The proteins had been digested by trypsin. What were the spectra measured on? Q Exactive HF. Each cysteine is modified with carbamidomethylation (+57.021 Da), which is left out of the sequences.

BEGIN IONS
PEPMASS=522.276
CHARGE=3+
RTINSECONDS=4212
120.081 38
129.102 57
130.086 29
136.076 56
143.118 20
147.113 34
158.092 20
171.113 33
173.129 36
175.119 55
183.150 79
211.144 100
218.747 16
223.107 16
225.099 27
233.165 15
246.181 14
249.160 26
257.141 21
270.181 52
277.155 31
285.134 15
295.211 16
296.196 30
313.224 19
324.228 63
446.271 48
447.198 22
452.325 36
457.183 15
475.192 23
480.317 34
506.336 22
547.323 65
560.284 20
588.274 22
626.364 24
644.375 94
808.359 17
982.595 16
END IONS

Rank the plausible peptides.
SYSHLYGIPTTGLR, firm

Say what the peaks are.
136.076 [imm(Y)], 158.092 [y1-NH3], 175.119 [y1], 223.107 [a2], 446.271 [y4], 447.198 [a4], 457.183 [b4-H2O], 475.192 [b4], 547.323 [y5], 560.284 [b10^2], 588.274 [b5], 626.364 [y6-H2O], 644.375 [y6], 808.359 [b7]

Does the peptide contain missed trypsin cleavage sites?
No missed sites.

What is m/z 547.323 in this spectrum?
m/z 547.323 is identified as y5, representing the last 5 residues (TTGLR), charge 1+.

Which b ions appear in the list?
b4, b5, b7 and b10.

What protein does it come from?
Nucleotide sugar epimerase (wbnF, B4F144, Proteus mirabilis), residues 165 to 178.